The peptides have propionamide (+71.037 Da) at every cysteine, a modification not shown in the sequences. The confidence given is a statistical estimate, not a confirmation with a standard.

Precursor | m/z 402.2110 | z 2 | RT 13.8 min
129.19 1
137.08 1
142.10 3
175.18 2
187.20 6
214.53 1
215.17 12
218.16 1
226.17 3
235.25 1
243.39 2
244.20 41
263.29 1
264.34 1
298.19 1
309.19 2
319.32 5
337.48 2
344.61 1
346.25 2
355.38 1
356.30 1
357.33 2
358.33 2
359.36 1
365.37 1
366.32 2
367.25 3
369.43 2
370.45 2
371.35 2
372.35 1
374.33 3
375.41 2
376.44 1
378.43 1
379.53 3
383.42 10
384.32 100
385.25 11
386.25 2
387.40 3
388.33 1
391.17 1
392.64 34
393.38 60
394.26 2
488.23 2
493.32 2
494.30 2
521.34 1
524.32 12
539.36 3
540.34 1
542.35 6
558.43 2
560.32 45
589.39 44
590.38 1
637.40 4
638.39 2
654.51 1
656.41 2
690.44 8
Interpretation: ITTEDPK, very strong
Mods: none
Calculated monoisotopic mass: 802.4072 Da
Mass error: +0.2 ppm
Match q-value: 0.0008
From protein: Pyruvate carboxylase (pycA, Q18CA4)
Location: 349-355
Assignments:
precursor-H2O++	393.38
b5	560.32
y5	589.39
y2	244.20
b2	215.17
y6	690.44
a2	187.20
b5-H2O	542.35
y2-H2O	226.17
y5 isotope	590.38

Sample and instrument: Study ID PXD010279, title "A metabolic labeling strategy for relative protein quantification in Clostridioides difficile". Origin (species): Clostridioides difficile 630. The sample: strain: 630Δerm; material: cells; extract: cytosolic protein fraction; medium: brain heart infusion (BHI) complex medium; time: late exponential phase; internal standard: 15N-labelled cells grown on 15N-CDCM. The protein sample was treated with trypsin for digestion. Instrument and fragmentation method: LTQ Orbitrap Velos, CID. Expect fragment mass errors of up to 0.5 m/z.